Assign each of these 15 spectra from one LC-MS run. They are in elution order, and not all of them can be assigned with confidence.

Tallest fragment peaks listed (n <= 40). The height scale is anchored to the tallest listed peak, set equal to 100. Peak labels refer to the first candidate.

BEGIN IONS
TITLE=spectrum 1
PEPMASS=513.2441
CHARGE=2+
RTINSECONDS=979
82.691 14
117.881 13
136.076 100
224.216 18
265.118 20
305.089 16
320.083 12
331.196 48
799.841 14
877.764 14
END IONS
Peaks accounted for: -
Shortlist: unidentified
Observed mass: 1024.474 Da

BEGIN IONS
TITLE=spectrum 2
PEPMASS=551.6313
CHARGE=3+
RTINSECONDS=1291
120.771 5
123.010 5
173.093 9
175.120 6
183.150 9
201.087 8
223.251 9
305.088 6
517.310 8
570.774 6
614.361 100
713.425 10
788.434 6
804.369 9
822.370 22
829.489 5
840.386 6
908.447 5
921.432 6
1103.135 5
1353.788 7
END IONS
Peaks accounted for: -
Shortlist: no reliable match
Observed mass: 1651.872 Da

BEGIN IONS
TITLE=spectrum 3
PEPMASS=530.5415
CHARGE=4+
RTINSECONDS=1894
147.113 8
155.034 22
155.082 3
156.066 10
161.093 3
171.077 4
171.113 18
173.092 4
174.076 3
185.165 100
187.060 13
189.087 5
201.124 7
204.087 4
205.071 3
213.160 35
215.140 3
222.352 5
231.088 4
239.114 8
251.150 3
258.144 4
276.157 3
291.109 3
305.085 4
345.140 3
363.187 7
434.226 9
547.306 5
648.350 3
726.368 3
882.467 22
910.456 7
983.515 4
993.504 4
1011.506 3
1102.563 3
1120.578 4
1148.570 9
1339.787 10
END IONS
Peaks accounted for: -
Shortlist: not identified
Observed mass: 2118.137 Da

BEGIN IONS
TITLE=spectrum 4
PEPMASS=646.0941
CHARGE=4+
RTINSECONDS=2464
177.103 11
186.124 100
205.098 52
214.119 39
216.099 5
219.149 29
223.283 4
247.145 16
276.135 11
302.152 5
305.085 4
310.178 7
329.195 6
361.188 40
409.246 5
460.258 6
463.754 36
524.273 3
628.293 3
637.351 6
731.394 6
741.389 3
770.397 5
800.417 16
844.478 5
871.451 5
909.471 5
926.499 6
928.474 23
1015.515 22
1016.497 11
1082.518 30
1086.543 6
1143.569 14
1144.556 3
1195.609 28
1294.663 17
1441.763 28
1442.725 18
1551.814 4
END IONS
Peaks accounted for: -
Shortlist: unknown
Observed mass: 2580.347 Da
Some peaks fit a peptide that may have been co-isolated: FGASGAYLDVYK (2+, m/z 645.82): b2 205.098; b3 276.135; y2 310.178; y3 409.246; y4 524.273; y5 637.351; y6 800.417; y7 871.451; y8 928.474; y9 1015.515; y10 1086.543; y11 1143.569

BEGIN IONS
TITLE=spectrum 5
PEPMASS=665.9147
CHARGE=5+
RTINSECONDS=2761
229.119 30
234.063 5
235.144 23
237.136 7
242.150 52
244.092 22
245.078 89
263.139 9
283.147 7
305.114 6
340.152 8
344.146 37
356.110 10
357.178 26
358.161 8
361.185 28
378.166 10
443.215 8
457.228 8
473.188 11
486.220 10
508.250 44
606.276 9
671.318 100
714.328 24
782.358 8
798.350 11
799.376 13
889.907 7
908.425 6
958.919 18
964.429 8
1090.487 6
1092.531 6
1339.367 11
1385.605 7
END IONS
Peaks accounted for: -
Shortlist: unknown
Observed mass: 3324.537 Da

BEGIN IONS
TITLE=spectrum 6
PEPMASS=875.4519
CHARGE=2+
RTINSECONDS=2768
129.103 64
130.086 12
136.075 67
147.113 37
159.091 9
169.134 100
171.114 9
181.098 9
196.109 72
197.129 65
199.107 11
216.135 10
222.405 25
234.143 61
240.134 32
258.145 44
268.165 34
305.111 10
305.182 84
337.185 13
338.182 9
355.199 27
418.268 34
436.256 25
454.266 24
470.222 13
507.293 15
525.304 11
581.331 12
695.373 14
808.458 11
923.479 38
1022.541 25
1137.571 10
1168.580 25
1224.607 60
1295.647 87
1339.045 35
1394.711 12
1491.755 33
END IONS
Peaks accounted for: -
Shortlist: not identified
Observed mass: 1748.889 Da

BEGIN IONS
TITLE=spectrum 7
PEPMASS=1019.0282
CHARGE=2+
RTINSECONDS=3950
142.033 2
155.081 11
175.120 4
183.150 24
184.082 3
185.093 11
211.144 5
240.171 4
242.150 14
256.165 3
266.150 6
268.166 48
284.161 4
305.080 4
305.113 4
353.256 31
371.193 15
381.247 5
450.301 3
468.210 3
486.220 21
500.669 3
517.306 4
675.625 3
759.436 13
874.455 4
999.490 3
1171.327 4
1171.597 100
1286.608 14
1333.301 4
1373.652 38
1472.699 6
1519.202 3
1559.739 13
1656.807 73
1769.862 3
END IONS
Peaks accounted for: y1 175.120; y4 517.306; y6 759.436; y7 874.455; y10 1171.597; y11 1286.608; y12 1373.652; y13 1472.699; y14 1559.739; y15 1656.807; y16 1769.862; b3 268.166; b4 381.247; a3 240.171; a4 353.256; internal GP 155.081; internal PL-CO 183.150; internal PS 185.093; internal PL 211.144; internal QL 242.150; internal PSV-H2O 266.150; internal PSV 284.161; internal PSVS 371.193; internal PSVSD 486.220
Shortlist:
1. LGPLPSVSDPAEDLETQLR: near certain
Intensity explained: 92%; From protein: Ubiquitin carboxyl-terminal hydrolase (SMACR_09023, A0A8S8ZXH7); Observed mass: 2036.042 Da

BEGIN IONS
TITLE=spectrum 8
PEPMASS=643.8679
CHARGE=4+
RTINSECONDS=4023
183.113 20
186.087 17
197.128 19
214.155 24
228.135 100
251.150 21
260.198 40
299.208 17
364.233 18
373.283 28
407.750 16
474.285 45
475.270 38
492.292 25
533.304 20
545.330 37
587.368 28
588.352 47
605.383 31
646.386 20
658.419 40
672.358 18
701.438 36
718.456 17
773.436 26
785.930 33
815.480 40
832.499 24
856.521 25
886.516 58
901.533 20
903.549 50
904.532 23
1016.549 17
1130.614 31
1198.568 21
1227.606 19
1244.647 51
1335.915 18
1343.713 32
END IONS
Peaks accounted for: y2 260.198; y3 373.283; y5 545.330; y6 658.419; y7 773.436; y8 901.533; y9 1016.549; y10 1130.614; y11 1244.647; y12 1343.713; y12 2+ 672.358; y15 2+ 785.930; y23 3+ 815.480; b4 492.292; b5 605.383; b6 718.456; b7 832.499; b8 903.549; y11-NH3 1227.606; b4-H2O 474.285; b4-NH3 475.270; b5-H2O 587.368; b5-NH3 588.352; b6-NH3 701.438; b7-H2O 2+ 407.750; b8-NH3 886.516; a2 214.155; internal NA 186.087; internal IN 228.135; internal IH 251.150; internal IIH 364.233
Shortlist:
1. QIIHLINAVGAVVNNDKDIGDLLK: near certain
Intensity explained: 85%; From protein: Alpha-1,4 glucan phosphorylase (SMACR_09126, A0A8S8ZGG3); Observed mass: 2571.442 Da

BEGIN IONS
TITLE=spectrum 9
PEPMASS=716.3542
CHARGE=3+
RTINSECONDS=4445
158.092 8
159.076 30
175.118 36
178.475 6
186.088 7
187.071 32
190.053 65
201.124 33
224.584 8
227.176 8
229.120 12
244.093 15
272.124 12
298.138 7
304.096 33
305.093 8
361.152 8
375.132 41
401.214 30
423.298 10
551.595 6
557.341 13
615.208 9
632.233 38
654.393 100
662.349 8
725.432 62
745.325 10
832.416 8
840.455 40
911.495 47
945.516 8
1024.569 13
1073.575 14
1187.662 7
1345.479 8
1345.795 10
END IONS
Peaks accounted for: -
Shortlist: unidentified
Observed mass: 2146.041 Da

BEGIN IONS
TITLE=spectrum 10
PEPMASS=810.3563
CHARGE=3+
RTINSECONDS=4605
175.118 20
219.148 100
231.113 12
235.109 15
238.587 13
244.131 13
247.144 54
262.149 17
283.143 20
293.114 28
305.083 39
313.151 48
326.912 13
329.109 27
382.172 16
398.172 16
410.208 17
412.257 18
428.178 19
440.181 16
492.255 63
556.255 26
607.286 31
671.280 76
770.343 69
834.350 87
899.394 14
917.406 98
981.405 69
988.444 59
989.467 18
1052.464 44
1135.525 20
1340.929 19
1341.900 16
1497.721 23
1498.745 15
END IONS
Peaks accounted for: -
Shortlist: not identified
Observed mass: 2428.047 Da

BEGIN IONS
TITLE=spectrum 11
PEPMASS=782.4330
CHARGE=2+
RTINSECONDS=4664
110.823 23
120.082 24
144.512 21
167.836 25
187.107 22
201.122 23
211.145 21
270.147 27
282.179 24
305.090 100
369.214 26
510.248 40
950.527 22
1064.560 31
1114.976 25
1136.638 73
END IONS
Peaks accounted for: y8 950.527; y9 1064.560; b2 201.122; b3-H2O 270.147; b4-H2O 369.214
Shortlist:
1. VTSVINYVLDLAEK: toss-up
Observed mass: 1562.851 Da

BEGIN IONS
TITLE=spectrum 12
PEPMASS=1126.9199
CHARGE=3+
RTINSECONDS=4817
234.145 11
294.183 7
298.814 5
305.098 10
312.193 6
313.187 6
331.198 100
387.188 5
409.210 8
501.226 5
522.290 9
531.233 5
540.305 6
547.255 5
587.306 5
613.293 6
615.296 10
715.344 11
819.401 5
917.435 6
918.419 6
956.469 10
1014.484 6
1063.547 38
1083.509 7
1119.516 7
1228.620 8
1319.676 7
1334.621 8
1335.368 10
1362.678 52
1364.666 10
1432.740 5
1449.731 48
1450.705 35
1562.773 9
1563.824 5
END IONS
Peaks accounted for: -
Shortlist: unidentified
Observed mass: 3377.738 Da

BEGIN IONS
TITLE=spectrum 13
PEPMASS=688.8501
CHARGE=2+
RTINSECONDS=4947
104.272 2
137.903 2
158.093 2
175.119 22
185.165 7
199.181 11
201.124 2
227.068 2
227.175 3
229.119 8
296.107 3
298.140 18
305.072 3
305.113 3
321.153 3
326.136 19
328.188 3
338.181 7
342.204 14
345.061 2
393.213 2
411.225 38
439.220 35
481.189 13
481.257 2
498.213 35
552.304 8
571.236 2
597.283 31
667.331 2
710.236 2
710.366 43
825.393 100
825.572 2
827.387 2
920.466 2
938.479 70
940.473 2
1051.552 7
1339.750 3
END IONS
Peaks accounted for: -
Shortlist: unknown
Observed mass: 1375.686 Da

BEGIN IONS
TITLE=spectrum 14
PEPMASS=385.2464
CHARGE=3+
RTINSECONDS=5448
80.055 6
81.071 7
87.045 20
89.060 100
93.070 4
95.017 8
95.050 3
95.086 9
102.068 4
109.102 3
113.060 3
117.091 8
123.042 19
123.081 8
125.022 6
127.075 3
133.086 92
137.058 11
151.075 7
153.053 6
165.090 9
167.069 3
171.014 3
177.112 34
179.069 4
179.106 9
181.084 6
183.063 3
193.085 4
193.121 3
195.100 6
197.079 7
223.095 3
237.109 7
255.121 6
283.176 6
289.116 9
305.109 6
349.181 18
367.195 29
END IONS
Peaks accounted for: -
Shortlist: not identified
Observed mass: 1152.717 Da

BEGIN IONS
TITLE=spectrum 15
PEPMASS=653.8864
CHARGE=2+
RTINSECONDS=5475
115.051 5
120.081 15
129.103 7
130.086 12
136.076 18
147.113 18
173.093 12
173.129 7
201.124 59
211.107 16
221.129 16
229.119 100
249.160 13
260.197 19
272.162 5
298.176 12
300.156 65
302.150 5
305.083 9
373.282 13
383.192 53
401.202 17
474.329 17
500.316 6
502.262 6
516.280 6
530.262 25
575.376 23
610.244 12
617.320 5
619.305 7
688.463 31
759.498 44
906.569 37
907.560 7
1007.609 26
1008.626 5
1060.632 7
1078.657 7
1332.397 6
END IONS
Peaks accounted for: -
Shortlist: none found
Observed mass: 1305.758 Da

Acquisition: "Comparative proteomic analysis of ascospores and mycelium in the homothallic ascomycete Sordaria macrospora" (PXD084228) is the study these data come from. Sampled organism(s): Sordaria macrospora. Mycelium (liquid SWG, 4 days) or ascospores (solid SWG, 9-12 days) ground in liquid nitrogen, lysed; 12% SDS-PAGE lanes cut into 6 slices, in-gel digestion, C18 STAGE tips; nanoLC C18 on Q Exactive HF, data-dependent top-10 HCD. The sample: genotype: wild type; medium: SWG medium. Digestion: trypsin. Instrument used: Q Exactive HF. Fragmentation used: HCD.